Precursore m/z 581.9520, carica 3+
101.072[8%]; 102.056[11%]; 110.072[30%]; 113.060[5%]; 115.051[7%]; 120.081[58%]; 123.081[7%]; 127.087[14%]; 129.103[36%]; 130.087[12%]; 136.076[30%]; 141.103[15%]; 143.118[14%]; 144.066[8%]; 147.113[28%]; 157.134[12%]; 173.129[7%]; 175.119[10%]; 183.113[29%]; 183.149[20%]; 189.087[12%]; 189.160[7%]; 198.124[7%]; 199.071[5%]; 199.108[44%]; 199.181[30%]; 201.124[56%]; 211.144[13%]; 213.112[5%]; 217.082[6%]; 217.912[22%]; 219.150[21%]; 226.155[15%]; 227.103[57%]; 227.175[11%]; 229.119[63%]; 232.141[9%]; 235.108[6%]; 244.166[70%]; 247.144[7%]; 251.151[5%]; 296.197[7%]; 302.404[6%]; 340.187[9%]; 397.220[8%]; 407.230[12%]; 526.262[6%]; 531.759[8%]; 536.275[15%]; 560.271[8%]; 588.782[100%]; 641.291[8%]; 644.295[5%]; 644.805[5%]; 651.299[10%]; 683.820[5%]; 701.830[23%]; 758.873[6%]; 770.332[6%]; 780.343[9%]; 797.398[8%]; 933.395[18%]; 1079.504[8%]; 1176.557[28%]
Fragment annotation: y1 +K = 147.113, y2 +P = 244.166, y3 +Y = 407.230, y4 +E = 536.275, y5 +D = 651.299, y6 +E = 780.343, y8 +GK(gg) = 1079.504, y9 +P = 1176.557, y9++ = 588.782, y11++ +PE = 701.830, b2 +LD = 229.119, y1-H2O = 129.103, y1-NH3 = 130.087, y2-H2O = 226.155, y10-H2O++ = 644.295, a2 = 201.124, int. LP-CO = 183.149, int. PE-CO = 199.108, int. LP = 211.144, int. PE = 227.103, int. LPE = 340.187, int. PGK(gg) = 397.220, int. EPGK(gg) = 526.262, int. PGK(gg)ED = 641.291, int. PGK(gg)EDE = 770.332, imm E = 102.056, imm Y = 136.076
Best candidate: LDLPEPGK(gg)EDEYPK
Chance of being right: 99%
Modifications: a diglycine remnant of ubiquitin on K8; Calculated monoisotopic mass: 1742.8363 Da; Error: -1.2 ppm; Source protein: USP6 N-terminal-like protein (USP6NL, Q92738); Protein positions: 354-367; Taxon: Homo sapiens

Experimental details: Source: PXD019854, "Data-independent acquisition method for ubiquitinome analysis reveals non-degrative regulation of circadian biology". Organism: Homo sapiens. Recorded for this sample: strain: U2OS; material: cells; treatment: MG132 (proteasome inhibitor); dose: 10 µM; time: 4 h; medium: DMEM with 10% fetal bovine serum; extract: diGly (K-ε-GG) antibody enrichment; fraction: pool P1. Digestion: trypsin. The mass spectrometer used was Q Exactive, with HCD as the fragmentation method.